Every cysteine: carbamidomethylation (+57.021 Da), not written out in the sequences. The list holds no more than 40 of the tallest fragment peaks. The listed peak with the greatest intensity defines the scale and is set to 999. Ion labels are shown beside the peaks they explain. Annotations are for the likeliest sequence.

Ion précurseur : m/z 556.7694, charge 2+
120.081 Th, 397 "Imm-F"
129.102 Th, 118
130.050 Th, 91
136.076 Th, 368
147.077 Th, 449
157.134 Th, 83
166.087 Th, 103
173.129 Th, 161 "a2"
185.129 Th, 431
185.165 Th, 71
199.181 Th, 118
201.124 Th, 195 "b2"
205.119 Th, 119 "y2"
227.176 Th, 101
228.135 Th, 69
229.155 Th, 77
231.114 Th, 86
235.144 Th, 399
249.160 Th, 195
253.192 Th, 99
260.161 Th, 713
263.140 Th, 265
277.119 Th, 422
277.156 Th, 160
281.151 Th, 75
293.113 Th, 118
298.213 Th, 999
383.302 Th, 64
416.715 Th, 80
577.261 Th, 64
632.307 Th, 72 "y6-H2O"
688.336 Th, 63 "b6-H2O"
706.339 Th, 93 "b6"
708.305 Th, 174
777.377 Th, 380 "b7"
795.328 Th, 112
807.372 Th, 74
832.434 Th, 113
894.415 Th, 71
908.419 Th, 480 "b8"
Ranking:
  LSFDKDAMVS 0.65
  other 0.35

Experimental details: The biological material was derived from Danio rerio. Conditions of this sample: material: gut; genotype: wild type. The digesting enzyme was trypsin. Peptides were fragmented with HCD and the spectra were recorded on Orbitrap Exploris 480.